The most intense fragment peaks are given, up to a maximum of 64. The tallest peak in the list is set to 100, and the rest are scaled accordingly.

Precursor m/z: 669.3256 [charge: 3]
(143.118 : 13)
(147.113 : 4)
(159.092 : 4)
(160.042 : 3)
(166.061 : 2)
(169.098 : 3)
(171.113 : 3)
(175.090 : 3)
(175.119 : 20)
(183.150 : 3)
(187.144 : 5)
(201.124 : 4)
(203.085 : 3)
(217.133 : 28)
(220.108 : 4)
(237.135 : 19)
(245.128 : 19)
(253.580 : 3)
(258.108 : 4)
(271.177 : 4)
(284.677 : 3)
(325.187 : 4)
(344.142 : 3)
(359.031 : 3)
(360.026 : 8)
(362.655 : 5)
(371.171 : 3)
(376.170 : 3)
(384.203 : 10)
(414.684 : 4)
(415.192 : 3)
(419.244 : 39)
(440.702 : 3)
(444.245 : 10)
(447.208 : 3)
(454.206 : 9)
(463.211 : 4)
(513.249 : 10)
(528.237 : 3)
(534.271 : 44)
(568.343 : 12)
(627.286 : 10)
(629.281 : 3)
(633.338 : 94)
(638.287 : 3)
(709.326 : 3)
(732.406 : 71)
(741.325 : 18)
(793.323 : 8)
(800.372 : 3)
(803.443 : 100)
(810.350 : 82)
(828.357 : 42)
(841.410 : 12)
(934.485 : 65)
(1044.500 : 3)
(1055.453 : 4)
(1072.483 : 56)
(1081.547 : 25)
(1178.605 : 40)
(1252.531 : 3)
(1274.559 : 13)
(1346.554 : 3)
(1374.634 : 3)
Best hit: VHFENNSPFMAVVDMLR 0.99
Chemical formula: C89H136N24O25S2; Theoretical neutral mass: 2004.9550 Da; Precursor error: -0.0 ppm; Matched intensity: 87%; Bonds covered: 14 of 16; Source protein: Dolichyl-diphosphooligosaccharide--protein glycosyltransferase subunit 1 (NEMVEDRAFT_v1g241029, A7RVR9); Protein positions: 213-229
Peaks accounted for: 175.119 -> y1; 419.244 -> y3; 534.271 -> y4; 633.338 -> y5; 732.406 -> y6; 803.443 -> y7; 934.485 -> y8; 1081.547 -> y9; 1178.605 -> y10; 237.135 -> b2; 384.203 -> b3; 513.249 -> b4; 627.286 -> b5; 741.325 -> b6; 371.171 -> b6²⁺; 828.357 -> b7; 414.684 -> b7²⁺; 463.211 -> b8²⁺; 1072.483 -> b9; 1274.559 -> b11; 271.177 -> y2-NH3; 362.655 -> b6-NH3²⁺; 810.350 -> b7-H2O; 454.206 -> b8-H2O²⁺; 1055.453 -> b9-NH3; 528.237 -> b9-NH3²⁺; 800.372 -> a7; 143.118 -> internal AV-CO; 171.113 -> internal AV; 175.090 -> internal MA-CO; 203.085 -> internal MA; 217.133 -> internal PF-CO; 245.128 -> internal PF; 376.170 -> internal PFM; 447.208 -> internal PFMA

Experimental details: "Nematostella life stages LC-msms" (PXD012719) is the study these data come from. Species sampled: Nematostella vectensis. Digest: trypsin. Instrument for these spectra: Q Exactive. Fragments with a clear isotope pattern were recalculated as singly charged ions.